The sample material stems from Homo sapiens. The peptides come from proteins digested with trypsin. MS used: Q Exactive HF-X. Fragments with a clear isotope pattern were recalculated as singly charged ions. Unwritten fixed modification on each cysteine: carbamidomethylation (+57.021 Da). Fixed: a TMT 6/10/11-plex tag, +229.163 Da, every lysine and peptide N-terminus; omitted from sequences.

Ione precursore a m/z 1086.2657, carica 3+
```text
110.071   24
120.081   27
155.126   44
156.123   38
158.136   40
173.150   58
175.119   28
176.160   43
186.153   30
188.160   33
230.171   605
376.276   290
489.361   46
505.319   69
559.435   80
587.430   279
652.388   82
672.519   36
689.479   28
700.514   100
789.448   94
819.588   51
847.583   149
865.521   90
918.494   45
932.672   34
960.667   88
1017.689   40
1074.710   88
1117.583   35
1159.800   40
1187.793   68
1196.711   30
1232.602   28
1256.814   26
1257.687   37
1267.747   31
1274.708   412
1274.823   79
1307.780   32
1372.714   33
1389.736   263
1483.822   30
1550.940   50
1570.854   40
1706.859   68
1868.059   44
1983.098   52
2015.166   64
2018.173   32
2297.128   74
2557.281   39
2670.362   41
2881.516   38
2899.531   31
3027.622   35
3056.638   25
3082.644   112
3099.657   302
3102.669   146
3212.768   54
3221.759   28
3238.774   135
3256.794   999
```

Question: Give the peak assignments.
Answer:
mz,ion
110.071,H immonium
120.081,F immonium
230.171,whole tag
376.276,y1
505.319,y2
559.435,a1
587.430,b1
652.388,y3
672.519,a2
700.514,b2
789.448,y4
819.588,a3
847.583,b3
918.494,y5
932.672,a4
960.667,b4
1017.689,b5
1074.710,b6
1159.800,a7
1187.793,b7
1256.814,b8-H2O
1257.687,y8-NH3
1274.708,y8
1274.823,b8
1372.714,y9-NH3
1389.736,y9
1550.940,b10
1706.859,y12
1868.059,b13
1983.098,b14
2297.128,y18
2557.281,y20
2670.362,y21
2881.516,b21
3256.794,precursor

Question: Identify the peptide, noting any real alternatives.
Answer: KLFIGGLSFETTDDSLREHFEK (0.99)

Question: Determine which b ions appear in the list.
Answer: b1, b2, b3, b4, b5, b6, b7, b8, b10, b13, b14 and b21.